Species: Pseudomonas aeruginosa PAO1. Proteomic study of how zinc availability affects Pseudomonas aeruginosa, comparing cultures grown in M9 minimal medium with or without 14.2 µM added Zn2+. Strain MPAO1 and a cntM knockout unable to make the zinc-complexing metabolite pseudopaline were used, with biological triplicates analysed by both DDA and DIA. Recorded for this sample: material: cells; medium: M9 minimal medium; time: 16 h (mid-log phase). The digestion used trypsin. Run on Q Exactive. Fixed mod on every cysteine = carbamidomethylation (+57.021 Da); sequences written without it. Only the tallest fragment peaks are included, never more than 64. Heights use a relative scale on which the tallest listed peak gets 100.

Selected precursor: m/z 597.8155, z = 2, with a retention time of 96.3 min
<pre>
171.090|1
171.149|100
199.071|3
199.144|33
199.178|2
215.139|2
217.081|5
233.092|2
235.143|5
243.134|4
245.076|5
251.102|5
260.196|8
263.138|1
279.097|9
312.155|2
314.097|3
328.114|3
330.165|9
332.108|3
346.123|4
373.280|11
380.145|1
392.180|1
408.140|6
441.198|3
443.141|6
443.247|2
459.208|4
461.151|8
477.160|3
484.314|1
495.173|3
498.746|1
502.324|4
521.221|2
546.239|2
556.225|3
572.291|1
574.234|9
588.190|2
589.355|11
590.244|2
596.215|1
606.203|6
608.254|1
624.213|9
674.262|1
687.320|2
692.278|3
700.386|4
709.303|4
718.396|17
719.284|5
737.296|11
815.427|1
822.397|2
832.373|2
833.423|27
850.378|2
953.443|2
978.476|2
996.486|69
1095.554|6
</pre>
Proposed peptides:
#1 VVYDESELIK (0.99)
Modifications: none | Cleavages seen: 8 of 9 | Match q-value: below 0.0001 | Protein match: Biotin carboxylase (accC, P37798) | Position in protein: 171-180 | Taxon: Pseudomonas aeruginosa | Observed mass: 1193.616 Da | Stretches of unproven order: I9-K10
Identified fragments:
<pre>
171.090|1 <none>
171.149|100 <a(2)+>
199.071|3 <int(ES-H2O)>
199.144|33 <b(2)+>
199.178|2 <none>
215.139|2 <int(EL-CO)>
217.081|5 <int(ES)>
233.092|2 <none>
235.143|5 <int(VY-CO)>
243.134|4 <int(EL)>
245.076|5 <int(DE)>
251.102|5 <int(YD-CO)>
260.196|8 <y(2)+>
263.138|1 <int(VY)>
279.097|9 <int(YD)>
312.155|2 <int(SEL-H2O)>
314.097|3 <int(DES-H2O)>
328.114|3 <int(ESE-H2O)>
330.165|9 <int(SEL)>
332.108|3 <int(DES)>
346.123|4 <int(ESE)>
373.280|11 <y(3)+>
380.145|1 <none>
392.180|1 <none>
408.140|6 <int(YDE)>
441.198|3 <none>
443.141|6 <none>
443.247|2 <int(SELI)>
459.208|4 <int(ESEL)>
461.151|8 <int(DESE)>
477.160|3 <none>
484.314|1 <y(4)-H2O+>
495.173|3 <int(YDES)>
498.746|1 <y(8)++>
502.324|4 <y(4)+>
521.221|2 <none>
546.239|2 <none>
556.225|3 <none>
572.291|1 <none>
574.234|9 <none>
588.190|2 <none>
589.355|11 <y(5)+>
590.244|2 <none>
596.215|1 <none>
606.203|6 <none>
608.254|1 <none>
624.213|9 <none>
674.262|1 <none>
687.320|2 <none>
692.278|3 <none>
700.386|4 <y(6)-H2O+>
709.303|4 <none>
718.396|17 <y(6)+>
719.284|5 <none>
737.296|11 <none>
815.427|1 <none>
822.397|2 <none>
832.373|2 <none>
833.423|27 <y(7)+>
850.378|2 <none>
953.443|2 <none>
978.476|2 <y(8)-H2O+>
996.486|69 <y(8)+>
1095.554|6 <y(9)+>
</pre>